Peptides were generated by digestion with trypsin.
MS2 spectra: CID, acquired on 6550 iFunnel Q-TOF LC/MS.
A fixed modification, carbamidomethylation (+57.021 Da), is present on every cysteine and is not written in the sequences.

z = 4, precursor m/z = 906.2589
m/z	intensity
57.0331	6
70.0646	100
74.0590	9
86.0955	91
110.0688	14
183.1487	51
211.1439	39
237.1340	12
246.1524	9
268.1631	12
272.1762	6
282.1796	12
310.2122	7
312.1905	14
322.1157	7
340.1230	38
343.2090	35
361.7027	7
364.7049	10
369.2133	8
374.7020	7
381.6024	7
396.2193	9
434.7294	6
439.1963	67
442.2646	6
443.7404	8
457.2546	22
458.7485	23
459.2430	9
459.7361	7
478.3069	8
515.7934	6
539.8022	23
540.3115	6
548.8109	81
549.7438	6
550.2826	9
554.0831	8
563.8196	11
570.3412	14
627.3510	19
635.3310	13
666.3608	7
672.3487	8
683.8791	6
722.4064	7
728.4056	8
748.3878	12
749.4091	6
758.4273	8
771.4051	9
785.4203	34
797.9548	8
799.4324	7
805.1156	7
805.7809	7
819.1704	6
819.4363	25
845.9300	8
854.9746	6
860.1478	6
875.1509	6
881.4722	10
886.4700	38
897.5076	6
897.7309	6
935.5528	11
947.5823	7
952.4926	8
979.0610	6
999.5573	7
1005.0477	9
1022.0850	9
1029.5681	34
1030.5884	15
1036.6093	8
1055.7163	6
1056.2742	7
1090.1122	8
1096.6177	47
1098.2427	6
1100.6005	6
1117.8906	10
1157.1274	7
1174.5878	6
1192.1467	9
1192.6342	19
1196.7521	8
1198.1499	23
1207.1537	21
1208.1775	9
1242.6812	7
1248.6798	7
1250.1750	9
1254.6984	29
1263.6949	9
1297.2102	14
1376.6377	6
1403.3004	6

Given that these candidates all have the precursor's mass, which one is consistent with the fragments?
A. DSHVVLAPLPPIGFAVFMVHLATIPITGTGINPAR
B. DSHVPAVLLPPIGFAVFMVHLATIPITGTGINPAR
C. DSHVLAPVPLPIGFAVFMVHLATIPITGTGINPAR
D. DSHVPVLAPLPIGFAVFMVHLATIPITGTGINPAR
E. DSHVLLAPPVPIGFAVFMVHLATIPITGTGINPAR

Answer D: DSHVPVLAPLPIGFAVFMVHLATIPITGTGINPAR. Matched ions (b and y): 29 for A, 29 for B, 29 for C, 31 for D and 27 for E.

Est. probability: 99%
Matched peaks: y2 = 246.1524 | y3 = 343.2090 | y4 = 457.2546 | y5 = 570.3412 | y6 = 627.3510 | y7 = 728.4056 | y7++ = 364.7049 | y8 = 785.4203 | y9 = 886.4700 | y9++ = 443.7404 | y10 = 999.5573 | y11 = 1096.6177 | y11++ = 548.8109 | y19++ = 1005.0477 | y21++ = 1090.1122 | y23++ = 1192.1467 | y24++ = 1248.6798 | y25++ = 1297.2102 | b3 = 340.1230 | b4 = 439.1963 | b7 = 748.3878 | b7++ = 374.7020 | b8 = 819.4363 | b9++ = 458.7485 | b10 = 1029.5681 | b11++ = 563.8196 | b14++ = 722.4064 | b23++ = 1207.1537 | b23+++ = 805.1156 | b24++ = 1263.6949 | b25+++ = 875.1509 | y9-H2O++ = 434.7294 | y11-H2O++ = 539.8022 | b3-H2O = 322.1157 | b23-H2O++ = 1198.1499 | b24-H2O++ = 1254.6984 | internal PL-CO = 183.1487 | internal PL = 211.1439 | internal HV = 237.1340 | internal PIG = 268.1631 | internal LAP = 282.1796 | internal PVL = 310.2122 | internal TIP = 312.1905 | internal PITG = 369.2133 | imm P = 70.0646 | imm T = 74.0590 | imm L/I = 86.0955 | imm H = 110.0688